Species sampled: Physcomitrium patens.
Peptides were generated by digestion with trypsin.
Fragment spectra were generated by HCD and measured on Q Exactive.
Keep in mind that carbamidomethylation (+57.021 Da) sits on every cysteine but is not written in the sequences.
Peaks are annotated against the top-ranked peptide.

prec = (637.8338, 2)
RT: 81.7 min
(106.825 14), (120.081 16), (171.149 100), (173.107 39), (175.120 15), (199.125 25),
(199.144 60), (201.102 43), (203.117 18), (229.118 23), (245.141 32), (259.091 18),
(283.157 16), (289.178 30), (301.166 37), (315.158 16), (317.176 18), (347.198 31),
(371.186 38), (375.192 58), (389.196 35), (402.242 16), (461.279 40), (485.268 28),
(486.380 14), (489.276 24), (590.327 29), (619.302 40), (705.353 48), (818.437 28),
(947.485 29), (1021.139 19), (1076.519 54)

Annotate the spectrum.
y_1 175.120
y_3 402.242
y_4 489.276
y_5 590.327
y_6 705.353
y_7 818.437
y_8 947.485
y_9 1076.519
b_2 199.144
a_2 171.149

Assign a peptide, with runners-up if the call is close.
VVEEIDTSVQR, secure

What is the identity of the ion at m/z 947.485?
m/z 947.485 represents y_8, namely the last 8 residues (EIDTSVQR), charge 1+.

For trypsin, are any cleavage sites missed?
None were missed.

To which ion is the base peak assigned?
The ion a_2 accounts for m/z 171.149: the first 2 residues (VV), charge 1+, minus CO.

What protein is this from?
P-type Cu(+) transporter (LOC112288304, A0A2K1L6M2), residues 990 to 1000; it is shared, with other genes numbering 10.